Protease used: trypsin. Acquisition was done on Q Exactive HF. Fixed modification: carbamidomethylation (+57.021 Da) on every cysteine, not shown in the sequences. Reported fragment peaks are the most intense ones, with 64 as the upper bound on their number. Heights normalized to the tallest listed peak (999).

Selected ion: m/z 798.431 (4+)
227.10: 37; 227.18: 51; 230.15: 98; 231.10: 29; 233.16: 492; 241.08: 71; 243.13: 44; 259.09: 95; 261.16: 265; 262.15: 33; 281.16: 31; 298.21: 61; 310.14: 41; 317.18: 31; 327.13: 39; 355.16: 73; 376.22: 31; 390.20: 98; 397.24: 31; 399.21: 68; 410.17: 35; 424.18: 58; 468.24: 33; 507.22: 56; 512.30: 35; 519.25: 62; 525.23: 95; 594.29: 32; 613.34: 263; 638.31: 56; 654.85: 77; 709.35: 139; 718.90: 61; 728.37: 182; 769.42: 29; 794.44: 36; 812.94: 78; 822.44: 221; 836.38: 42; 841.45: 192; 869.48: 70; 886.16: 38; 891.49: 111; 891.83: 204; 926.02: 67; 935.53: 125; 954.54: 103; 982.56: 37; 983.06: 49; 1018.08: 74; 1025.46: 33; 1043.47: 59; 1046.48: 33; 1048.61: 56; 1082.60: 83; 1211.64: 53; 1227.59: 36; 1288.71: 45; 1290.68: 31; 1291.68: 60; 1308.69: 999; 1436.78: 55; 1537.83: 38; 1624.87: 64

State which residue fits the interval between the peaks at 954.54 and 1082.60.
Observed difference: 128.06. Matching residue: glutamine (Q). Residue mass: 128.06.

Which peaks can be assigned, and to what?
[(262.15, "y2"), (399.21, "y3"), (512.30, "y4"), (613.34, "y5"), (728.37, "y6"), (841.45, "y7"), (954.54, "y8"), (1082.60, "y9"), (1211.64, "y10"), (1308.69, "y11"), (654.85, "y11++"), (1436.78, "y12"), (718.90, "y12++"), (1537.83, "y13"), (769.42, "y13++"), (1624.87, "y14"), (812.94, "y14++"), (869.48, "y15++"), (926.02, "y16++"), (982.56, "y17++"), (1018.08, "y18++"), (891.49, "y24+++"), (261.16, "b2"), (390.20, "b3"), (519.25, "b4"), (1043.47, "b9"), (1227.59, "b11"), (1290.68, "y11-H2O"), (1291.68, "y11-NH3"), (1025.46, "b9-H2O"), (233.16, "a2"), (227.10, "internal EP"), (227.18, "internal IL"), (230.15, "internal TK"), (231.10, "internal EE-CO"), (241.08, "internal EE-H2O"), (243.13, "internal LE"), (259.09, "internal EE"), (298.21, "internal IAI"), (310.14, "internal PPD"), (317.18, "internal STK"), (327.13, "internal PDN"), (355.16, "internal PEQ"), (424.18, "internal PPDN"), (525.23, "internal PPDNT"), (638.31, "internal PPDNTI"), (891.83, "y24+++ 13C"), (983.06, "y17++ 13C")]

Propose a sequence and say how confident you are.
FLEEPPDNTIAILLSTKPEQILDTIHSR
Assignment confidence: firm, 99%

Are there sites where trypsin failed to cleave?
No.

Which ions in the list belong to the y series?
y2, y3, y4, y5, y6, y7, y8, y9, y10, y11, y12, y13, y14, y15, y16, y17, y18 and y24.

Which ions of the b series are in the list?
b2, b3, b4, b9 and b11.